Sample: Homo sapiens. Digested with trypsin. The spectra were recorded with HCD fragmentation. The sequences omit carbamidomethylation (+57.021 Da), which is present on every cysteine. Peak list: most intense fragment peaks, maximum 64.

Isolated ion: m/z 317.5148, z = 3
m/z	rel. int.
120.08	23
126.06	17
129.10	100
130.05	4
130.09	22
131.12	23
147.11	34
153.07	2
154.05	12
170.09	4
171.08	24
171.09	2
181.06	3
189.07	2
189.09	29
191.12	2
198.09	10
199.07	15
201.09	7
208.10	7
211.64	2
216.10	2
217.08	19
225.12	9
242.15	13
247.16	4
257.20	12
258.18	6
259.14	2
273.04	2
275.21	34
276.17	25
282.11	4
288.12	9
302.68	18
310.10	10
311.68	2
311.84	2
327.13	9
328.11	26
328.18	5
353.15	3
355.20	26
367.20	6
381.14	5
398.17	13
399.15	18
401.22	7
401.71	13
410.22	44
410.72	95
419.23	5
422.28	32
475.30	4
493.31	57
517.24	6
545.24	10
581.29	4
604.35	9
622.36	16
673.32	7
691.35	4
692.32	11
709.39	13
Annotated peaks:
* 129.10 = y1-18
* 410.72 = y7-17(2+)
* 493.31 = y4
* 410.22 = y7-18(2+)
* 147.11 = y1
* 275.21 = y2
* 422.28 = y3
* 189.09 = internal-SE-28
* 355.20 = y6(2+)
* 276.17 = internal-FK
* 120.08 = imm. F
* 130.09 = y1-17
* 217.08 = internal-SE
* 302.68 = y5-18(2+)
* 622.36 = y5
* 199.07 = internal-SE-18
* 709.39 = y6
* 242.15 = b2
* 257.20 = y2-18
* 198.09 = internal-QS-18
* 604.35 = y5-18
* 288.12 = internal-SEA
* 225.12 = b2-17
* 201.09 = internal-EA
* 258.18 = y2-17
* 419.23 = y7(2+)
* 247.16 = y4(2+)
* 475.30 = y4-18
* 216.10 = internal-QS
* 311.84 = precursor-17(3+)
* 211.64 = y3(2+)
* 311.68 = y5(2+)
Possible identities:
1. LQSEAFKK [very high]
Mass error: -0.7 ppm | Explained intensity: 73% | Cleavages seen: 7 of 7 | Protein's organism: Homo sapiens